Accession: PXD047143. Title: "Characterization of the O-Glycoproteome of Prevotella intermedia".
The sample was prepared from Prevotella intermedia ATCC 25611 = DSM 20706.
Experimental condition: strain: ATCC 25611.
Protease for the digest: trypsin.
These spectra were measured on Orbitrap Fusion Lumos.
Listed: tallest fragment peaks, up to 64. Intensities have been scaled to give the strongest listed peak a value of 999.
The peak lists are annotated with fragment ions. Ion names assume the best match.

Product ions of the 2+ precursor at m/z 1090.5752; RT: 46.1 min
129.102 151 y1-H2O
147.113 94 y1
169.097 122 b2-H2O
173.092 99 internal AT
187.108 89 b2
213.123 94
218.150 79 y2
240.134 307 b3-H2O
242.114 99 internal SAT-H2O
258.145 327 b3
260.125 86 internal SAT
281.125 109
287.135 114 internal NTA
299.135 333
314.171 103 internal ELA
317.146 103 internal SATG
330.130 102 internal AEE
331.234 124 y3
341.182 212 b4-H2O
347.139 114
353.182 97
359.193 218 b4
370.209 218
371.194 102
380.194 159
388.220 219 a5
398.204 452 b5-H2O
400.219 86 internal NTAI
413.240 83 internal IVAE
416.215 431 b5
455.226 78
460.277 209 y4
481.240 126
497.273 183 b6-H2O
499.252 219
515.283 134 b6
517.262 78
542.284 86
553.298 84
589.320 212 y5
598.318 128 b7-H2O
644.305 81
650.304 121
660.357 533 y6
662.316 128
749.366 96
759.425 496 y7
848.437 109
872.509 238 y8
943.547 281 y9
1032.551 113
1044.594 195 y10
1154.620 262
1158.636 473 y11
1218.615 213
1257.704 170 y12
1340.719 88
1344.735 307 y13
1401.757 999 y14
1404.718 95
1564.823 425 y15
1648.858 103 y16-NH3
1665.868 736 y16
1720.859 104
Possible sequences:
- VSATGVTYGSVNTAIVAEELAK - confident
Modifications: none
Monoisotopic mass: 2179.1372 Da
Precursor error: -0.6 ppm
Taxon: Prevotella intermedia
Measured neutral mass: 2179.136 Da
Further peaks fit a co-eluting peptide: AAM(ox)GISQSSDALAIVVSEETGK, 2+, precursor 1090.54. Ions: b4 = 347.139; y6 = 650.304; y7 = 749.366; y8 = 848.437; y10 = 1032.551; y17 = 1720.859